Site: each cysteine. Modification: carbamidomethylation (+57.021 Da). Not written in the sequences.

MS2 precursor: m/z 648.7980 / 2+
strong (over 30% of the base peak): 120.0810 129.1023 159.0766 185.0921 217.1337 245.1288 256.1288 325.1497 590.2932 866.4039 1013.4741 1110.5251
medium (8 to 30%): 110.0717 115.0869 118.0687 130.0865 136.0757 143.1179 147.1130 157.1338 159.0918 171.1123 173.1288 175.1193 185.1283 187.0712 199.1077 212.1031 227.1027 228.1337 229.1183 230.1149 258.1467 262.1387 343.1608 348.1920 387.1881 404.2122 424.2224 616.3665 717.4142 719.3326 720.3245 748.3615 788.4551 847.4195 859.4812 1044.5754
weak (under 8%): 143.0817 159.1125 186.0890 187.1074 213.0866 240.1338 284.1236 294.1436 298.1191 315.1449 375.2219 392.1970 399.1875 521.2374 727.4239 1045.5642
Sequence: DAPFFEWQEK
Confidence: firm
Elemental formula: C62H81N13O18
Calculated monoisotopic mass: 1295.5823 Da
Mass error: -0.6 ppm
Backbone bonds with an ion: 7 of 9
Observed mass: 1295.581 Da
Residues the ladder does not order: D1-A2, Q8-E9
Fragment annotation: {"120.0810": "immonium F", "129.1023": "y1-H2O", "130.0865": "y1-NH3", "147.1130": "y1", "159.0766": "a2", "159.0918": "immonium W", "187.0712": "b2", "256.1288": "a3", "258.1467": "y2-H2O", "284.1236": "b3", "387.1881": "y3-NH3", "392.1970": "int. PFF", "404.2122": "y3", "521.2374": "int. PFFE", "590.2932": "y4", "719.3326": "y5", "866.4039": "y6", "1013.4741": "y7", "1110.5251": "y8"}

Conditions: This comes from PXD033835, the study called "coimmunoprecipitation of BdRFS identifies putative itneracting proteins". The sample was sourced from Brachypodium distachyon. Experimental condition: material: leaf; health: healthy; extract: co-immunoprecipitation eluate, in-gel trypsin digest. Digest: trypsin. For these measurements the instrument was Q Exactive HF. Multiply charged fragments may be listed at their singly charged m/z, since the data were charge-deconvoluted.